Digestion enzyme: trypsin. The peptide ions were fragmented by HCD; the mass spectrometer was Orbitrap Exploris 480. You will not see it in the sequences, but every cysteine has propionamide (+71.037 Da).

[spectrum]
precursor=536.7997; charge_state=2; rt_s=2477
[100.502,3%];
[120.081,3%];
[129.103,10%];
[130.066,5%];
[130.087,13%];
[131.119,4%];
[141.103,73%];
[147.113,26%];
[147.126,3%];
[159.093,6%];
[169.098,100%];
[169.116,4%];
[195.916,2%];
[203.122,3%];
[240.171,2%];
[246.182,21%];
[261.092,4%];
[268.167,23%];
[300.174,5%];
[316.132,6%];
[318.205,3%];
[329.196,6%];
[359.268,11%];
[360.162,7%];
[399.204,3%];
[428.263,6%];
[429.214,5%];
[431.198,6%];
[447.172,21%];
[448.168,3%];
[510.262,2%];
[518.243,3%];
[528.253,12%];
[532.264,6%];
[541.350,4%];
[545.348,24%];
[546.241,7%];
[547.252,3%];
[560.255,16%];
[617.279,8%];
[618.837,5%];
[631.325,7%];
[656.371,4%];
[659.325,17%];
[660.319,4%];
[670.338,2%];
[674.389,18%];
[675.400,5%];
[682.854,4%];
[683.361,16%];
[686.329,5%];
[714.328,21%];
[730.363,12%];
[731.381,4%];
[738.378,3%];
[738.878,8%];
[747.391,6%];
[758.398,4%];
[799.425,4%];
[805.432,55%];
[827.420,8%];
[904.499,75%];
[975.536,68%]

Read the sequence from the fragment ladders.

Precursor (2+) at m/z 536.7997: neutral mass 1071.585 Da.

y ions: C-terminus first, starting mass water plus a proton (19.018):
y1 147.113: +128.095 = K
y2 246.182: +99.069 = V
y3 359.268: +113.086 = L/I
y4 545.348: +186.080 = W
y5 674.389: +129.041 = E
y6 805.432: +131.043 = M
y7 904.499: +99.067 = V
y8 975.536: +71.037 = A
How far from the last y ion to MH+? 97.06 = P

b ladder as read from the N-terminus, with a proton (1.007) as the base:
b2 169.098: +168.091 = perhaps A + P (order unknown)
b3 268.167: +99.069 = V
b4 399.204: +131.037 = M
b5 528.253: +129.049 = E
b6 714.328: +186.075 = W
b7 827.420: +113.092 = L/I
From the last b ion to the whole peptide (MH+, less water): 227.16 = perhaps K + V (order unknown)

The assignment is PAVMEWLVK, and calculation gives its mass as 1071.579 Da. The steps do not tell L from I, so the letters chosen there are not shown by the ladders.

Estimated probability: 99%
Peaks accounted for: 169.098 [b2], 904.499 [y7], 141.103 [a2], 975.536 [y8], 805.432 [y6], 147.113 [y1], 545.348 [y4], 268.167 [b3], 246.182 [y2], 447.172 [int. MEW], 714.328 [b6], 674.389 [y5], 560.255 [int. MEWL], 130.087 [y1-NH3], 528.253 [b5], 359.268 [y3], 129.103 [y1-H2O], 827.420 [b7], 360.162 [int. VME], 546.241 [int. VMEW], 431.198 [int. AVME], 316.132 [int. EW], 159.093 [immonium W], 429.214 [int. EWL], 300.174 [int. WL], 799.425 [a7], 261.092 [int. ME], 399.204 [b4], 240.171 [a3]